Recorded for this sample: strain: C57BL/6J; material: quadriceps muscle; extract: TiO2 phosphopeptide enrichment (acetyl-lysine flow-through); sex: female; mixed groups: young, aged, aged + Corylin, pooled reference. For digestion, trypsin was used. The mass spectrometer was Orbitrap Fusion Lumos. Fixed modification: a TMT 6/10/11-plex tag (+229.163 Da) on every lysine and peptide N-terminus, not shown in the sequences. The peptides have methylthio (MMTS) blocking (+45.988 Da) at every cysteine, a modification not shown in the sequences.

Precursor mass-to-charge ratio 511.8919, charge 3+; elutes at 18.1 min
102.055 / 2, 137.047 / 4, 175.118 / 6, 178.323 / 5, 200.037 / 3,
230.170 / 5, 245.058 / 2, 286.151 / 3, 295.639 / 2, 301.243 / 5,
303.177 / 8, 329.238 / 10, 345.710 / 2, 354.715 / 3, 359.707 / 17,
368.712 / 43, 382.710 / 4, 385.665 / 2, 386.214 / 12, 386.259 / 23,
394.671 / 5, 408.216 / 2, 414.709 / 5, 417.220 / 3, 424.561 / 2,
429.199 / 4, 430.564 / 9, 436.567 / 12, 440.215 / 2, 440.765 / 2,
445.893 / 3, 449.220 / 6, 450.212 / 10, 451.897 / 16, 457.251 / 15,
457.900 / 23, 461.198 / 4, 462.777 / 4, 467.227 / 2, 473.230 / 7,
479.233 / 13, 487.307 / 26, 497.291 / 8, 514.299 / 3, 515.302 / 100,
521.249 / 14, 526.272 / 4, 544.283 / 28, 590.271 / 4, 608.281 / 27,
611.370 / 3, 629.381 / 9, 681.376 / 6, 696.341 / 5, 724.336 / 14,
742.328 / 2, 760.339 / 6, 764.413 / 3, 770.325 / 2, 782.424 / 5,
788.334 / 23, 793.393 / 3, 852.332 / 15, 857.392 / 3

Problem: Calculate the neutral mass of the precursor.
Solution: 1532.654 Da, found by subtracting 1.00728 from the m/z and multiplying the difference by 3.

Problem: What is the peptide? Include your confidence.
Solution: VGEPS(ph)M(ox)SAM(ox)QR, good, 95%

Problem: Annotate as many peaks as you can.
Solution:
m/z 102.055: immonium E
m/z 175.118: y(1)
m/z 230.170: cleaved tag
m/z 286.151: y(2)-17
m/z 295.639: y(5)-18^2
m/z 301.243: a(1)
m/z 303.177: y(2)
m/z 329.238: b(1)
m/z 386.214: y(3)-64
m/z 386.259: b(2)
m/z 450.212: y(3)
m/z 457.251: y(4)-64
m/z 461.198: y(8)-98^2
m/z 479.233: parent-98^3
m/z 487.307: a(3)
m/z 497.291: b(3)-18
m/z 515.302: b(3)
m/z 521.249: y(4)
m/z 544.283: y(5)-64
m/z 590.271: y(5)-18
m/z 608.281: y(5)
m/z 681.376: b(5)-98

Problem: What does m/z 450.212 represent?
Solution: m/z 450.212 is labelled y(3), which refers to the last 3 residues (MQR), charge 1+.

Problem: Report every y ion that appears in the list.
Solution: y1, y2, y3, y4 and y5.

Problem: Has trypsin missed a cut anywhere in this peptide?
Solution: Missed cleavages: none.

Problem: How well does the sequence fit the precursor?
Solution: The calculated m/z comes out at 511.8929, for an error of -1.9 ppm.